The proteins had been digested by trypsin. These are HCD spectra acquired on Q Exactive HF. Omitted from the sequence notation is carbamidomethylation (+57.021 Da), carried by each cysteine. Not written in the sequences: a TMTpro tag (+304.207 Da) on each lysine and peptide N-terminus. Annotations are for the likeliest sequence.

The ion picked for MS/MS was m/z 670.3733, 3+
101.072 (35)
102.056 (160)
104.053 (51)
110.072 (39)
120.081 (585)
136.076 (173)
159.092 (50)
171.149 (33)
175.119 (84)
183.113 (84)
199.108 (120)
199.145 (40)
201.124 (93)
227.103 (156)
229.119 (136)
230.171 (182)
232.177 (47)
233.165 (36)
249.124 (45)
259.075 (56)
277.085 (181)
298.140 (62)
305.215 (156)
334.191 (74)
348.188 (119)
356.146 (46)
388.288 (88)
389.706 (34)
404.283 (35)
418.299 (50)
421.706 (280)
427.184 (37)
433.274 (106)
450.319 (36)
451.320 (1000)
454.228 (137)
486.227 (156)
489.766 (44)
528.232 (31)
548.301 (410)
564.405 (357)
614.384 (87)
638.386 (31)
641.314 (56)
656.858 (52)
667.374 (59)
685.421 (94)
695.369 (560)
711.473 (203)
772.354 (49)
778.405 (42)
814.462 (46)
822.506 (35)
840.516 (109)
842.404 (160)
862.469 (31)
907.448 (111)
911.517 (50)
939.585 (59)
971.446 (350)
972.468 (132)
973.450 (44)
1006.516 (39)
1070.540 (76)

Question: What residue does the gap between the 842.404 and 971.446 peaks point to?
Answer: Between the peaks lies a gap of 129.042, matching glutamate (E), for which the residue mass is 129.043.

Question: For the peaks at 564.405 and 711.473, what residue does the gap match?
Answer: The separation is 147.068, consistent with phenylalanine (F) at residue mass 147.068.

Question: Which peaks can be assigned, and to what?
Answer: {"y_1+": 451.32, "y_2+": 564.41, "y_3+": 711.47, "y_4+": 840.52, "y_5+": 939.59, "b_1+": 433.27, "b_2+": 548.30, "b_3+": 695.37, "b_4+": 842.40, "b_5+": 971.45, "y_4-H2O+": 822.51, "b_4-CH4SO+": 778.41, "b_5-CH4SO+": 907.45, "b_6-CH4SO+": 1006.52, "a_3+": 667.37, "int. VV-CO": 171.15, "int. VV": 199.15, "int. EV-CO": 201.12, "int. EV": 229.12, "int. M(ox)E-H2O": 259.08, "int. M(ox)E": 277.09, "imm Q": 101.07, "imm E": 102.06, "imm M": 104.05, "imm F": 120.08, "cleaved tag": 305.22}

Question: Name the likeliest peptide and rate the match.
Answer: QDFM(ox)EVVEFLK (strong)

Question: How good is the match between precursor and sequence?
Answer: m/z (calc) = 670.3685; error = +7.2 ppm.